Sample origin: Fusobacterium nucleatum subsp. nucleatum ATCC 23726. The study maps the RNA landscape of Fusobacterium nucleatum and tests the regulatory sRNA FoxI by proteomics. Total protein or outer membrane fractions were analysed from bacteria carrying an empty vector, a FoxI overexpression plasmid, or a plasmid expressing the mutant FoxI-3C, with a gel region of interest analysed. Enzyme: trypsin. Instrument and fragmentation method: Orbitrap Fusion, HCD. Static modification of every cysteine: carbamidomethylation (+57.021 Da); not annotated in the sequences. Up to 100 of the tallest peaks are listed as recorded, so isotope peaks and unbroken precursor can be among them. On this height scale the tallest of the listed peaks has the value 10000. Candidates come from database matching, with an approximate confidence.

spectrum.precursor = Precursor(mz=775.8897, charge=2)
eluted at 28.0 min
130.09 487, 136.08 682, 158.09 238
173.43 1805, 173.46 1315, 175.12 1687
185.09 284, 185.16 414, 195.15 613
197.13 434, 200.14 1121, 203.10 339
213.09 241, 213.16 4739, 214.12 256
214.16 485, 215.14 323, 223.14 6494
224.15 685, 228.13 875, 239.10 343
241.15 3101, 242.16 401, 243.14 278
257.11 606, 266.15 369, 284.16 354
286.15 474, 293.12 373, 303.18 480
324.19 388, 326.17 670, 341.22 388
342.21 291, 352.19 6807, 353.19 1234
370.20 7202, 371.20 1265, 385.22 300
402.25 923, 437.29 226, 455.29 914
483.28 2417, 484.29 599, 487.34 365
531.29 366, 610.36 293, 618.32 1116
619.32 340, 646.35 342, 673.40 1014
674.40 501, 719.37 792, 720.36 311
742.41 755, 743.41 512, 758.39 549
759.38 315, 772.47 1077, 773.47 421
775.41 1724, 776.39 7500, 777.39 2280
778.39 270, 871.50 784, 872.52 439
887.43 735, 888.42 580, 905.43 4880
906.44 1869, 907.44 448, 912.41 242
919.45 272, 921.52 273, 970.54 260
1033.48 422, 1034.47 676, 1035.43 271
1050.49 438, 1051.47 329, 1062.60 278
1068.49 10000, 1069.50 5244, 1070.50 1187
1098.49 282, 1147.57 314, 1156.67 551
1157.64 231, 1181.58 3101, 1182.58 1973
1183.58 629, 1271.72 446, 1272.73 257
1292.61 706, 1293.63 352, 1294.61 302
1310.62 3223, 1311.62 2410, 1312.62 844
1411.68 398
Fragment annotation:
175.12,y1
303.18,y2
402.25,y3
531.29,y4
618.32,y5
719.37,y6
905.43,y8
1068.49,y9
1181.58,y10
1310.62,y11
1411.68,y12
241.15,b2
370.20,b3
483.28,b4
646.35,b5
158.09,y1-NH3
286.15,y2-NH3
385.22,y3-NH3
758.39,y7-H2O
887.43,y8-H2O
888.42,y8-NH3
1050.49,y9-H2O
1051.47,y9-NH3
1292.61,y11-H2O
223.14,b2-H2O
352.19,b3-H2O
213.16,a2
342.21,a3
455.29,a4
200.14,int. VQ-CO
228.13,int. VQ
136.08,imm(Y)
214.16,a2 isotope
224.15,b2-H2O isotope
242.16,b2 isotope
353.19,b3-H2O isotope
371.20,b3 isotope
484.29,b4 isotope
619.32,y5 isotope
906.44,y8 isotope
907.44,y8 2nd isotope
1069.50,y9 isotope
1070.50,y9 2nd isotope
1182.58,y10 isotope
1183.58,y10 2nd isotope
1311.62,y11 isotope
1312.62,y11 2nd isotope
Match: [Delta:H(2)C(2)]-ITEIYEGTSEVQR
Confidence in the match: highly likely
Not ruled out: nothing close
Modified residues: an acetaldehyde adduct on the N-terminus
Intensity explained: 71%
Bond coverage: 11 of 12
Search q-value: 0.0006
Protein: Acyl-CoA dehydrogenase, C-terminal domain protein (bcd2, D5RDU9)
Residues: 360-372